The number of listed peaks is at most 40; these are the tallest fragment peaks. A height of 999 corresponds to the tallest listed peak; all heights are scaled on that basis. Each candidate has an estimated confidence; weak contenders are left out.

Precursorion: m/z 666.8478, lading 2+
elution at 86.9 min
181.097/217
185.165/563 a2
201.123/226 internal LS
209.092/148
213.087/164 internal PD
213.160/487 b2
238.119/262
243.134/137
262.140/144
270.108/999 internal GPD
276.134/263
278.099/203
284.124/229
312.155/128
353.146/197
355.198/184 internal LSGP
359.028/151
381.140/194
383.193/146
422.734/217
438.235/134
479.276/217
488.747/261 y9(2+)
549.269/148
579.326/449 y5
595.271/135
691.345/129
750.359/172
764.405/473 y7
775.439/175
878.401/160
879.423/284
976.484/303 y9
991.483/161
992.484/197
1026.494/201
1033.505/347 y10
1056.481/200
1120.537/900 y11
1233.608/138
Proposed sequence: VLSGPDGQGTVFR
Conf.: 99%
Mods: none
Elemental formula: C58H93N17O19
Monoisotopic mass: 1331.6834 Da
Precursor mass error: -1.7 ppm
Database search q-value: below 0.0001
Taxon: Chlorobaculum tepidum
Order not fixed by the main ion series: V1-L2, P5-D6, G7-Q8, G9-R13

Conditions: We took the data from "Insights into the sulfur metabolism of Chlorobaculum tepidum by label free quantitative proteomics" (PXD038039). Sample from Chlorobaculum tepidum TLS. Conditions of this sample: material: whole cell lysate; time: 20 hours post incubation. Digestion was done with trypsin. Spectra were acquired by HCD fragmentation.